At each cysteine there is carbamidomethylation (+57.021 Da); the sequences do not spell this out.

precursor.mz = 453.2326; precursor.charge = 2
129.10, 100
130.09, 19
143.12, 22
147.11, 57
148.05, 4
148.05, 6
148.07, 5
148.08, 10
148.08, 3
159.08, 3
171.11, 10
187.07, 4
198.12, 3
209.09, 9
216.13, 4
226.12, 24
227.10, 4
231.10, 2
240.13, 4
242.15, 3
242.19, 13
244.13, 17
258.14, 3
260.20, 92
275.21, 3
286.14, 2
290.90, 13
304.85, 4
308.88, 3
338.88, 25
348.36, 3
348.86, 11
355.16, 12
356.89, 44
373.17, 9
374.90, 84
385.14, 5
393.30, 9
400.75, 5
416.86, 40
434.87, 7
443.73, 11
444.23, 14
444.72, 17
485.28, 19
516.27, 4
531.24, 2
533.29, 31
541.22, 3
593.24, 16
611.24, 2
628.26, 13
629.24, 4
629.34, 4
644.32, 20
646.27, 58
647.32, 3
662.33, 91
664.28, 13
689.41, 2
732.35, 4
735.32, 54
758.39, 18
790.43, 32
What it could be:
- DKETGDIK, 99%
Theoretical neutral mass: 904.4502 Da | Share of listed intensity explained: 57% | Bond coverage: 6 of 7 | Protein: Squalene monooxygenase (SQLE, Q14534) | Protein positions: 267-274 | Protein's organism: Homo sapiens | Residues the ladder does not order: T4-G5
Annotated peaks: 129.10: y1-H2O, 130.09: y1-NH3, 147.11: y1, 159.08: int TG, 216.13: a2, 226.12: b2-H2O, 227.10: b2-NH3, 231.10: int ET, 242.19: y2-H2O, 244.13: b2, 258.14: y5-H2O++, 260.20: y2, 286.14: int GDI, 355.16: b3-H2O, 373.17: b3, 444.23: precursor-H2O++, 444.72: precursor-NH3++, 516.27: y5-NH3, 531.24: b5, 533.29: y5, 628.26: b6-H2O, 629.24: b6-NH3, 644.32: y6-H2O, 646.27: b6, 662.33: y6, 790.43: y7

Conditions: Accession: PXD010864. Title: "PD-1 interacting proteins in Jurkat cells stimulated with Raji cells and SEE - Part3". Species of origin: Homo sapiens. Conditions of this sample: strain: Jurkat T cells with Raji B cells; material: cell lysate; extract: Strep-Tactin affinity purification of PD-1 complexes. Digestion: trypsin. Acquisition was done on Orbitrap Fusion Lumos. Processing: isotope clusters collapsed and converted to charge 1; other peaks left as measured.